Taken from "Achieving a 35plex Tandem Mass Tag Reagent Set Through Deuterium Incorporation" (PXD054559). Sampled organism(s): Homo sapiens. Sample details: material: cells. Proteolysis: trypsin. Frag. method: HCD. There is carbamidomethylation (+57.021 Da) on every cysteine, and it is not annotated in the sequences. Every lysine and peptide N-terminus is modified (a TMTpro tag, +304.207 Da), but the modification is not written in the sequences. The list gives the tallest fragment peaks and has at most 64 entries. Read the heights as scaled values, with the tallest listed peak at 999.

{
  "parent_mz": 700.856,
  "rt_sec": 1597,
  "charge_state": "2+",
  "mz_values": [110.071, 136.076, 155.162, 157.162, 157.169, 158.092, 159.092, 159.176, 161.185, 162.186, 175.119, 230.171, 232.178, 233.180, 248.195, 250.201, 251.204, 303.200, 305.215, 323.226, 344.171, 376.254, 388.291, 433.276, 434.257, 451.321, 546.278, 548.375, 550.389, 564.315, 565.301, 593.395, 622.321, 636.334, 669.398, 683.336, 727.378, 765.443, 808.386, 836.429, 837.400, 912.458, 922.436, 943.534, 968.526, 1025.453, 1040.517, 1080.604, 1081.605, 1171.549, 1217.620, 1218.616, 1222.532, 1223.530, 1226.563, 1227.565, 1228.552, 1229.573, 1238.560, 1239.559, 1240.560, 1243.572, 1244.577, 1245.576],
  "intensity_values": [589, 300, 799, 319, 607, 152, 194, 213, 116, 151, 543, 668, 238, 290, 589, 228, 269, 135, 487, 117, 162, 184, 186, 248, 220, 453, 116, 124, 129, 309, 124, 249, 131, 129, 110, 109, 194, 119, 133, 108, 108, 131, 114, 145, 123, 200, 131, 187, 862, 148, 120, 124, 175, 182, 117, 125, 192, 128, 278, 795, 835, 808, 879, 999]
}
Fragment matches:
175.119: y1 +R
546.278: y4 +GQW
837.400: y6 +YQ
376.254: b1 +A
433.276: b2 +G
564.315: b3 +M
727.378: b4 +Y
912.458: b6 +QG
1040.517: b7 +Q
158.092: y1-NH3
344.171: y2-NH3
136.076: imm(Y)
159.092: imm(W)
305.215: intact tag
Sequence: AGMYQGQWR
Confidence in the match: 99%
Theoretical neutral mass: 1399.6991 Da | Intensity explained: 18% | Cleavages seen: 8 of 8 | Protein's organism: Homo sapiens | Observed mass: 1399.697 Da